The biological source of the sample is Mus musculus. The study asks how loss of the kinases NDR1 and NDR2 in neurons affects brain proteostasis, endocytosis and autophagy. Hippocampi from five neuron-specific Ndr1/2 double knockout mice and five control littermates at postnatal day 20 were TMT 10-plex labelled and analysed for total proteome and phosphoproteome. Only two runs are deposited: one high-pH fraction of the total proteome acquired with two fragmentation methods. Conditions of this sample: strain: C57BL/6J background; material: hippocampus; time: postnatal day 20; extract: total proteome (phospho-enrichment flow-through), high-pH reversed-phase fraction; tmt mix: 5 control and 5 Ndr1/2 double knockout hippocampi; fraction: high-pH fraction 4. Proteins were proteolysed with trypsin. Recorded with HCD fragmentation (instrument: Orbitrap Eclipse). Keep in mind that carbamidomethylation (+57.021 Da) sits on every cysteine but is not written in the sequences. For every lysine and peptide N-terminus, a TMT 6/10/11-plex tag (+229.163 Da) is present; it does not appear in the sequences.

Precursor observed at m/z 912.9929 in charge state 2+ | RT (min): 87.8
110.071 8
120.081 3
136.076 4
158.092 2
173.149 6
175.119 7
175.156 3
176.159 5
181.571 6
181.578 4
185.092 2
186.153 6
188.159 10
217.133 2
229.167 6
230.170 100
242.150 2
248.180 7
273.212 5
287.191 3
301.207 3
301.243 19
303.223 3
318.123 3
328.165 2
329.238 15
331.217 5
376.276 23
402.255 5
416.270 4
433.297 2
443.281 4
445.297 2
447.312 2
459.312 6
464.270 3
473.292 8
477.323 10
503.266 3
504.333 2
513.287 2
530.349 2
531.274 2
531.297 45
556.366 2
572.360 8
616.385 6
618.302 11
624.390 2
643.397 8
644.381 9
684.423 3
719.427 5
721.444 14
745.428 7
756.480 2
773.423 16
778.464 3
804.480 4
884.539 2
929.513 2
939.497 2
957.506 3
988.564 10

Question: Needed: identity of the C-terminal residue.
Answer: Lysine, i.e. K.

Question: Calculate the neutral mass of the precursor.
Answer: From (m/z − 1.00728) × 2 we get 1823.971 Da.

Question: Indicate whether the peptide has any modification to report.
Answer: Yes, the peptide has oxidation on M8.

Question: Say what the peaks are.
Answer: 376.276 -> y1 +K, 477.323 -> y2 +T, 624.390 -> y3 +F, 721.444 -> y4 +P, 329.238 -> b1 +V, 416.270 -> b2 +S, 531.297 -> b3 +D, 644.381 -> b4 +I, 773.423 -> b5 +E, 957.506 -> b7 +PS, 459.312 -> y2-18, 804.480 -> y5-64, 988.564 -> y7-64, 513.287 -> b3-18, 939.497 -> b7-18, 301.243 -> a1, 616.385 -> a4, 745.428 -> a5, 929.513 -> a7, 120.081 -> Imm-F, 230.170 -> cleaved tag

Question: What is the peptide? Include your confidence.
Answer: {"VSDIEPSM(+15.99)PFTK": "99%"}

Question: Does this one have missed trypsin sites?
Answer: No missed sites.

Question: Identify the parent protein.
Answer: Presequence protease, mitochondrial (Pitrm1, Q8K411), residues 562 to 573.

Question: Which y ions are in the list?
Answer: y1, y2, y3 and y4.

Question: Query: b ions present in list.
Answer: b1, b2, b3, b4, b5 and b7.